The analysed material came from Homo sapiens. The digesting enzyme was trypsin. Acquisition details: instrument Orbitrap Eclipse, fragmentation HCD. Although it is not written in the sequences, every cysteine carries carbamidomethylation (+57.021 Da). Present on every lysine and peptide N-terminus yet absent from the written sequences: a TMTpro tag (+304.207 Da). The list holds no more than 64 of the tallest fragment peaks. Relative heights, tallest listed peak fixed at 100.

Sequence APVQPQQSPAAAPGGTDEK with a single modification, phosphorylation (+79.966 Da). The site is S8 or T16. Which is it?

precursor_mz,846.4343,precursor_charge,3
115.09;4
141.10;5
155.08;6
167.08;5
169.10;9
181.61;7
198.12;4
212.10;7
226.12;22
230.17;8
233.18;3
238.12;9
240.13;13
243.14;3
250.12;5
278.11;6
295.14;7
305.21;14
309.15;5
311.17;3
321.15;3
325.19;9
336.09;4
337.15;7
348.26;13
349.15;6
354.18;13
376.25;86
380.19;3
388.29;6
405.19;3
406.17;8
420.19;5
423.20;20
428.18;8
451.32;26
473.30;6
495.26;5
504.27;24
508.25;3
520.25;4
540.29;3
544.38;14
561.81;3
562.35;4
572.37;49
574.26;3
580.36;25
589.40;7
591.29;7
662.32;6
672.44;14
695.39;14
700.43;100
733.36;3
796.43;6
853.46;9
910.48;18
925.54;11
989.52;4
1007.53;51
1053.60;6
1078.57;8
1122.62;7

The modification is placed on S8, which gives APVQPQQS[Phospho]PAAAPGGTDEK. y7++ at 504.27, y6 at 910.48 and y7 at 1007.53 will fit S8 but will not fit T16.

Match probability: 99%
Fragment annotation: y1 +K = 451.32 | y2 +E = 580.36 | y3 +D = 695.39 | y4 +T = 796.43 | y5 +G = 853.46 | y6 +G = 910.48 | y7 +P = 1007.53 | y7++ = 504.27 | y8 +A = 1078.57 | b1 +A = 376.25 | b2 +P = 473.30 | b3 +V = 572.37 | b4 +Q = 700.43 | b6 +PQ = 925.54 | b7 +Q = 1053.60 | y2-H2O = 562.35 | y7-H2O = 989.52 | y7-H2O++ = 495.26 | b8-H3PO4 = 1122.62 | a1 = 348.26 | a3 = 544.38 | a4 = 672.44 | internal-PA-CO = 141.10 | internal-PG = 155.08 | internal-PA = 169.10 | internal-QP-CO = 198.12 | internal-PGG = 212.10 | internal-QP = 226.12 | internal-PAA = 240.13 | internal-PAAA = 311.17 | internal-PVQ = 325.19 | internal-S[Phospho]PA = 336.09 | internal-QPQ = 354.18 | internal-PGGTD = 428.18 | intact tag = 305.21